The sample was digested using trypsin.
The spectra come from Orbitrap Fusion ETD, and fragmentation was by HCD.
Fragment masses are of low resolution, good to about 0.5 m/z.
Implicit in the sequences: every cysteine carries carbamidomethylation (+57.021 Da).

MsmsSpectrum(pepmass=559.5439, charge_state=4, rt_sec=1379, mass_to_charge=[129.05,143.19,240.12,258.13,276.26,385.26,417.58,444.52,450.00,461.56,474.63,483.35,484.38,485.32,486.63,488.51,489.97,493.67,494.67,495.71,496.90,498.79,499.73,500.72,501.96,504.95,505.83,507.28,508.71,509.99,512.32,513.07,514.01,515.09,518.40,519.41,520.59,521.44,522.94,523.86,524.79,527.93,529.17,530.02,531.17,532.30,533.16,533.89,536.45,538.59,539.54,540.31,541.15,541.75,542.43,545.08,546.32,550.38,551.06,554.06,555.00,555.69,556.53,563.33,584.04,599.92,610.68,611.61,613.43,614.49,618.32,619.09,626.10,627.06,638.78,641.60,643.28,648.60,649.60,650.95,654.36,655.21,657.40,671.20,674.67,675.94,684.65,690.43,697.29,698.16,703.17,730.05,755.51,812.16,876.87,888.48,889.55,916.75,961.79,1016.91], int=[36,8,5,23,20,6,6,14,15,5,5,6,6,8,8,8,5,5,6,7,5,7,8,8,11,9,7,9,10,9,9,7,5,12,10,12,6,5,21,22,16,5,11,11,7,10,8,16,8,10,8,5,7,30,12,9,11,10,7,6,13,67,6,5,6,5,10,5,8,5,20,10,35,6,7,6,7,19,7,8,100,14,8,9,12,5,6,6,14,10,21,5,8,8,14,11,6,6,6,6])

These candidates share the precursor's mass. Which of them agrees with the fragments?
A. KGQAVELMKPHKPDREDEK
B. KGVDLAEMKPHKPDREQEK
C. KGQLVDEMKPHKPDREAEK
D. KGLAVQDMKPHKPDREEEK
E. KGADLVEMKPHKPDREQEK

Option: A; peptide: KGQAVELMKPHKPDREDEK. b and y ions matched: 25 for A, 15 for B, 13 for C, 10 for D and 14 for E.

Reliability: 99%
Labelled peaks: {"y1-H2O": 129.05, "y2-H2O": 258.13, "y2": 276.26, "b4": 385.26, "y8²⁺": 508.71, "b10²⁺ or y13³⁺": 541.75, "b11²⁺": 610.68, "b6": 613.43, "y10²⁺": 626.10, "b17³⁺": 654.36, "b12²⁺": 674.67, "y18³⁺": 703.17, "y12²⁺": 755.51, "y13²⁺": 812.16, "y14²⁺": 876.87, "y7": 888.48, "y7 13C": 889.55}